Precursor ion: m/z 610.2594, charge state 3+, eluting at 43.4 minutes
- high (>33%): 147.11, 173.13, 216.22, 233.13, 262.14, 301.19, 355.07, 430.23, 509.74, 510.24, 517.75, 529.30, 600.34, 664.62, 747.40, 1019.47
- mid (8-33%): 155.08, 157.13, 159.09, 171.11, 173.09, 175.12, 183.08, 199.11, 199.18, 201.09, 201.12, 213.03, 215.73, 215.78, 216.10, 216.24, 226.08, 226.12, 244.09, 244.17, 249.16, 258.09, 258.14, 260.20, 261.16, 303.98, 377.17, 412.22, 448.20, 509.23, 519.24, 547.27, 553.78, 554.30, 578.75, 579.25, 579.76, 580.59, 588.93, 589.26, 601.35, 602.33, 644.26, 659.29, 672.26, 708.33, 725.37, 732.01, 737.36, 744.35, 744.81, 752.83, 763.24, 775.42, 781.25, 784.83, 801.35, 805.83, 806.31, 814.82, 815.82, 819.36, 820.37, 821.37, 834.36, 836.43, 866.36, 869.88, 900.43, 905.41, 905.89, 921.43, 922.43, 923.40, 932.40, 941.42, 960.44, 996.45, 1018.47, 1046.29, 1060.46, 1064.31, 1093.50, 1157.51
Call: PYC[Carbamidomethyl]NHPC[Carbamidomethyl]YAAM[Oxidation]FGPK 90%
Modifications: carbamidomethylation on C3, carbamidomethylation on C7 and oxidation on M11
Formula: C81H113N21O22S3
Precursor error: +1.8 ppm
Explained intensity: 19%
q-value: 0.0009
Measured neutral mass: 1827.756 Da
Annotation:
301.19: y3
147.11: y1
233.13: a2
579.25: y10++
834.36: y14-CH4SO++
244.17: y2
589.26: p-CH4SO+++ isotope
784.83: y13++
900.43: y8
752.83: y13-CH4SO++
672.26: b5
1157.51: y10
866.36: y14++
836.43: y8-CH4SO
588.93: p-CH4SO+++
737.36: y7
602.33: y6-CH4SO
644.26: a5
1060.46: y9

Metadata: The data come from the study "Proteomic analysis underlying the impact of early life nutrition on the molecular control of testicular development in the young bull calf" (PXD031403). Source species: Bos taurus. Conditions of this sample: material: testes parenchyma. Protease for the digest: trypsin. Note that the data were acquired on Q Exactive with HCD fragmentation.